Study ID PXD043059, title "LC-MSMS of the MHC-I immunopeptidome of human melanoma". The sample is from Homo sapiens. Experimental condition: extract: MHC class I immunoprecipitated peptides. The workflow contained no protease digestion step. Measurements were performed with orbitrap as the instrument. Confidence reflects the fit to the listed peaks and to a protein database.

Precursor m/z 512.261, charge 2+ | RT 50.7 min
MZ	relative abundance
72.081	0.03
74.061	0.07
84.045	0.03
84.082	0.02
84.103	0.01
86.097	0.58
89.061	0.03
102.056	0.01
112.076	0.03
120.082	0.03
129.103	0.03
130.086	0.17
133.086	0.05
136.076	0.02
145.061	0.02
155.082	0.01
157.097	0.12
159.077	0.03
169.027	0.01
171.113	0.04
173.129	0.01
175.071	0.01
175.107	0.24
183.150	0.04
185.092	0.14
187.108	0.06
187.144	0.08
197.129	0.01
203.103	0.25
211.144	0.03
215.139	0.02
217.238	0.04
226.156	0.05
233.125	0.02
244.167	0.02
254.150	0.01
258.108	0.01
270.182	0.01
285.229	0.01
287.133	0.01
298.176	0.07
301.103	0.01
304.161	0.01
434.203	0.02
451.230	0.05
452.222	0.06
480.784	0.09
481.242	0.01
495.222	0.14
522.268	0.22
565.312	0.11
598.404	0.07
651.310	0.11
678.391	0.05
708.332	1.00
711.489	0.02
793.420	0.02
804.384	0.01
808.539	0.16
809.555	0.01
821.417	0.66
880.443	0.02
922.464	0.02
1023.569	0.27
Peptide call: TTIGEAFER
Certainty: 0.99
Modifications: none
Monoisotopic mass: 1022.5033 Da
Bond coverage: 7 of 8
Protein match: E3 ubiquitin-protein ligase TRIM62 (TRIM62, Q9BVG3)
Taxon: Homo sapiens
Neutral mass: 1022.507 Da
Order taken from the database: E8-R9
Matched peaks: 708.33 y6, 821.42 y7, 86.10 imm. L/I, 203.10 b2, 175.11 a2, 522.27 y4, 185.09 b2-H2O, 651.31 y5, 187.14 internal-TI-CO, 298.18 b3-H2O, 74.06 a1, 451.23 y3, 171.11 internal-IG, 120.08 imm. F, 84.05 imm. E-H2O, 922.46 y8, 215.14 internal-TI, 434.20 y3-NH3, 304.16 y2, 102.06 imm. E, 258.11 internal-GEA, 287.13 y2-NH3, 197.13 internal-TI-H2O, 804.38 y7-NH3